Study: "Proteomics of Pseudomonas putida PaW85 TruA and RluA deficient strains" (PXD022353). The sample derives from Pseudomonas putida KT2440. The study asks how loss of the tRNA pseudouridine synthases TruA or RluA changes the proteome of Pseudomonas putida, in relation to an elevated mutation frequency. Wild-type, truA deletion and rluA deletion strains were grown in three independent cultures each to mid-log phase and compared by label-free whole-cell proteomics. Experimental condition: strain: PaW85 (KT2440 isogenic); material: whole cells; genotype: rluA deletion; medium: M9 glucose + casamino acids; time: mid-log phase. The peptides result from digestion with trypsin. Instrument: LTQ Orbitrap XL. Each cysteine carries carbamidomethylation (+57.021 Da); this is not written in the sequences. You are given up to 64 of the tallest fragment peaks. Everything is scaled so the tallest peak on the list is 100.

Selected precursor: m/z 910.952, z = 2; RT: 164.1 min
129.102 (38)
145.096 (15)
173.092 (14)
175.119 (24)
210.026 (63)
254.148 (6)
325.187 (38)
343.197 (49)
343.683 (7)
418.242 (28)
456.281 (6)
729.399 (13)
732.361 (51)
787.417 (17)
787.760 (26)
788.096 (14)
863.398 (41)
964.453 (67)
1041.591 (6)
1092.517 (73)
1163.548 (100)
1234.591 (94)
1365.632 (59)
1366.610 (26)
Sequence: GITALMAAQTMGAADTAAR
Confidence: high
Chemical formula: C74H129N23O26S2
Calculated monoisotopic mass: 1819.8921 Da
Explained intensity: 77%
Bonds covered: 10 of 18
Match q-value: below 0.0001
Species: Pseudomonas putida
Fragment assignments:
129.102 (38) <none>
145.096 (15) <internal-TA-CO>
173.092 (14) <internal-TA>
175.119 (24) <y1>
210.026 (63) <none>
254.148 (6) <b3-H2O>
325.187 (38) <b4-H2O>
343.197 (49) <b4>
343.683 (7) <none>
418.242 (28) <y4>
456.281 (6) <b5>
729.399 (13) <b8>
732.361 (51) <y8>
787.417 (17) <none>
787.760 (26) <none>
788.096 (14) <none>
863.398 (41) <y9>
964.453 (67) <y10>
1041.591 (6) <none>
1092.517 (73) <y11>
1163.548 (100) <y12>
1234.591 (94) <y13>
1365.632 (59) <y14>
1366.610 (26) <none>